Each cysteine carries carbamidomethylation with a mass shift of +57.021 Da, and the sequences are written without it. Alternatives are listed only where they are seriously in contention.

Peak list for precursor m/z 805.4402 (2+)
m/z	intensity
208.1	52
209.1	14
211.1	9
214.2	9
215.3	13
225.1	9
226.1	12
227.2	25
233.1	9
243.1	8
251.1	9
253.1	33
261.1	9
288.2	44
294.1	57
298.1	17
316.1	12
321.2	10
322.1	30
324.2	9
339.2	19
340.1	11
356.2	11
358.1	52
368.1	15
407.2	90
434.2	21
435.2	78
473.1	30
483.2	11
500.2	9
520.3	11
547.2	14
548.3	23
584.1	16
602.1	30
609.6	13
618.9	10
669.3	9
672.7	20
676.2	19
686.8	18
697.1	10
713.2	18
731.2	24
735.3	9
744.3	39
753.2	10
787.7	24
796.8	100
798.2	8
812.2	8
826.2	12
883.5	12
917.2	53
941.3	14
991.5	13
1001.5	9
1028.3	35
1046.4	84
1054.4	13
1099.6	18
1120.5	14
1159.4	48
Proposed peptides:
- FIIHTDGLNVPDIR - very likely, 90%
Precursor error: +2.1 ppm | Matched intensity: 17% | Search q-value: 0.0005 | Protein: Phosphoserine phosphatase RsbX (rsbX, P17906) | Taxon: Bacillus subtilis | Residues the ladder does not order: F1-I2, T5-D6, G7-L8, N9-V10, P11-D12, I13-R14
Peak identities:
208.1	52	unassigned
209.1	14	unassigned
211.1	9	unassigned
214.2	9	unassigned
215.3	13	unassigned
225.1	9	unassigned
226.1	12	unassigned
227.2	25	unassigned
233.1	9	a(2)
243.1	8	b(2)-H2O
251.1	9	unassigned
253.1	33	unassigned
261.1	9	b(2)
288.2	44	y(2)
294.1	57	unassigned
298.1	17	unassigned
316.1	12	unassigned
321.2	10	unassigned
322.1	30	unassigned
324.2	9	unassigned
339.2	19	unassigned
340.1	11	unassigned
356.2	11	b(3)-H2O
358.1	52	unassigned
368.1	15	unassigned
407.2	90	unassigned
434.2	21	unassigned
435.2	78	unassigned
473.1	30	unassigned
483.2	11	a(4) or y(4)-NH3
500.2	9	y(4)
520.3	11	unassigned
547.2	14	unassigned
548.3	23	unassigned
584.1	16	unassigned
602.1	30	unassigned
609.6	13	unassigned
618.9	10	y(11)^2
669.3	9	unassigned
672.7	20	unassigned
676.2	19	unassigned
686.8	18	unassigned
697.1	10	unassigned
713.2	18	y(6)
731.2	24	unassigned
735.3	9	unassigned
744.3	39	unassigned
753.2	10	unassigned
787.7	24	unassigned
796.8	100	precursor-H2O^2
798.2	8	unassigned
812.2	8	unassigned
826.2	12	unassigned
883.5	12	y(8)
917.2	53	unassigned
941.3	14	unassigned
991.5	13	unassigned
1001.5	9	unassigned
1028.3	35	unassigned
1046.4	84	unassigned
1054.4	13	unassigned
1099.6	18	y(10)
1120.5	14	unassigned
1159.4	48	unassigned

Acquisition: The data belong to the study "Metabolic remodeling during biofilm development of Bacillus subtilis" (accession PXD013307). Material from Bacillus subtilis subsp. subtilis NCIB 3610 = ATCC 6051 = DSM 10 was analysed. Sample details: strain: NCIB 3610; material: pellicle biofilm cells; time: 28 h. Proteins were digested with trypsin. Ion dissociation was performed by HCD. Low-resolution MS/MS; allow 0.5 m/z on fragment masses.